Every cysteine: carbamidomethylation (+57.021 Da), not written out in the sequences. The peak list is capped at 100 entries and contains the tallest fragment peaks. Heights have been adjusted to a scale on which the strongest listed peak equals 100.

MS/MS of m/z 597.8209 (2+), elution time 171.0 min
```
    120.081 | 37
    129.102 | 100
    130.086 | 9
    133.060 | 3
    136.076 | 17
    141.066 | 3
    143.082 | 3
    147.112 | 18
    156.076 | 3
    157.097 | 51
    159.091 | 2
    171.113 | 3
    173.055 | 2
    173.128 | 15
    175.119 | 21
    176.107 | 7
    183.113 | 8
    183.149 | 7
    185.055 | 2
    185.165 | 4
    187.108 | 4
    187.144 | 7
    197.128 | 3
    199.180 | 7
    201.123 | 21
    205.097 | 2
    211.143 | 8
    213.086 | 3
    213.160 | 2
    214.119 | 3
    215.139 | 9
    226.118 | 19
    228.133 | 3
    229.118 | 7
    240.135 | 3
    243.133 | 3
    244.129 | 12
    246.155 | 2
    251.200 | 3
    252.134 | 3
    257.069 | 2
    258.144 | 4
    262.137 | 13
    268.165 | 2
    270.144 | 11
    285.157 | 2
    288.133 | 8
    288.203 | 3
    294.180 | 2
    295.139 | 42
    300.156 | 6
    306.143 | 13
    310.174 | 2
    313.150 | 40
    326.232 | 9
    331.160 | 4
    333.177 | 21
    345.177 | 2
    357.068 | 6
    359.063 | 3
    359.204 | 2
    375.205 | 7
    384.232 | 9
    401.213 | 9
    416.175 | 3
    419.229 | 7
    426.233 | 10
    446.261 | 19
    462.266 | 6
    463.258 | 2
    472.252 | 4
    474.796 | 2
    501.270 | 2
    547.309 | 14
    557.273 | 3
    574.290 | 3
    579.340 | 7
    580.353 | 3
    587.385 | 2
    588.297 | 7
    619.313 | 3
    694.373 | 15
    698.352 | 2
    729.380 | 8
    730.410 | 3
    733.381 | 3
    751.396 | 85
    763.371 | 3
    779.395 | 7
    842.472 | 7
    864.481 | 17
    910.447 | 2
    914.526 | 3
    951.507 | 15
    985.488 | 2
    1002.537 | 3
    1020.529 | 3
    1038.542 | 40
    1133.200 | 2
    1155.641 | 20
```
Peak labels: F immonium (120.08); a1 (129.10); y1-NH3 (130.09); y1 (147.11); b1 (157.10); internal IG (171.11); internal SI-CO (173.13); internal SI-H2O (183.11); internal TL-CO (187.14); internal TL-H2O (197.13); internal SI (201.12); internal GF (205.10); internal TL (215.14); b2-H2O (226.12); internal SIG-H2O (240.14); b2 (244.13); internal SIG (258.14); y2 (262.14); internal GFT-H2O (288.13); internal LAD (300.16); internal GFT (306.14); b3-H2O (313.15); b3 (331.16); y3 (333.18); internal SSIG (345.18); internal IGFT (419.23); b4-H2O (426.23); y4 (446.26); b5 (501.27); y5 (547.31); y6 (694.37); y7-H2O (733.38); y7 (751.40); y8 (864.48); y9 (951.51); y10-H2O (1020.53); y10 (1038.54)
First choice: (carb)-ISSIGFTLADK
ID confidence: 0.99
Mods: carbamylation on the N-terminus; Elemental formula: C53H87N13O18; Theoretical neutral mass: 1193.6292 Da; Error: -1.6 ppm; Cleavages seen: 10 of 10

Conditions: Organism of origin: Homo sapiens. Sample conditions: run type: fraction series; strain: HEK293; material: cells; dose: 250 µg peptide; fraction: 01. For digestion, trypsin was used. Fragmentation | HCD.